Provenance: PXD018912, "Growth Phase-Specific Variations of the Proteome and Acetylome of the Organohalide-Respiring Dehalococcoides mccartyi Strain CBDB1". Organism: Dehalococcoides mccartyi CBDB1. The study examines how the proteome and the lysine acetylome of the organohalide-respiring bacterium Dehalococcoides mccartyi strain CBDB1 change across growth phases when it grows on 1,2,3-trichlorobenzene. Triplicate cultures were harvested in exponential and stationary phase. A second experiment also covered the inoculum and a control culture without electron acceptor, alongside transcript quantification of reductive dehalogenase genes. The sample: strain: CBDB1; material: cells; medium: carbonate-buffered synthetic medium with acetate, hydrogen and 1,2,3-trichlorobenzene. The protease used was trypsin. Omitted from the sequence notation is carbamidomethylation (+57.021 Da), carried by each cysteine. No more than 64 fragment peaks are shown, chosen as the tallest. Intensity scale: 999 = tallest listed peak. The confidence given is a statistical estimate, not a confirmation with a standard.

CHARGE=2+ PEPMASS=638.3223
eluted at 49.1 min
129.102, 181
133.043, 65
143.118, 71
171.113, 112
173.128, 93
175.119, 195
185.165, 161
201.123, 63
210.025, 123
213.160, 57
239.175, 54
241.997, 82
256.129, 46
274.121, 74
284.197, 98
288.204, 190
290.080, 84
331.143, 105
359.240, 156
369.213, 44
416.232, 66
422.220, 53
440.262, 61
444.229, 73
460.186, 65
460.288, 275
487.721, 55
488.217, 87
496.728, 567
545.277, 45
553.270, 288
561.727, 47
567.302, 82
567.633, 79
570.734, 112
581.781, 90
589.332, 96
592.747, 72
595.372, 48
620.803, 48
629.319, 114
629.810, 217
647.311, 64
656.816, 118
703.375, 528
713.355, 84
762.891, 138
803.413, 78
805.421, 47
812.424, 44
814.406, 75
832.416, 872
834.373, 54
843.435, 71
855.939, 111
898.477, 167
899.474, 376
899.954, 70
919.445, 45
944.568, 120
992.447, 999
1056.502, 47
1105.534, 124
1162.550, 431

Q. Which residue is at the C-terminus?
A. Arginine (R)

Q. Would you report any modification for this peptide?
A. No modification to report.

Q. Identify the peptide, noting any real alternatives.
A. LGLCENETALR
Assignment confidence: confident
Other contenders: nothing close

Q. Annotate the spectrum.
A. 992.45 = y8, 832.42 = y7, 496.73 = y8(2+), 703.38 = y6, 1162.55 = y10, 553.27 = y9(2+), 460.29 = y4, 629.81 = p-17(2+), 175.12 = y1, 288.20 = y2, 359.24 = y3, 1105.53 = y9, 629.32 = p-18(2+), 171.11 = b2, 331.14 = internal GLC, 284.20 = b3, 589.33 = y5, 581.78 = y10(2+), 488.22 = y8-17(2+), 290.08 = internal CE, 814.41 = y7-18, 274.12 = internal LC, 444.23 = b4, 143.12 = a2, 416.23 = a4, 133.04 = Imm-C(cam), 460.19 = internal GLCE, 487.72 = y8-18(2+)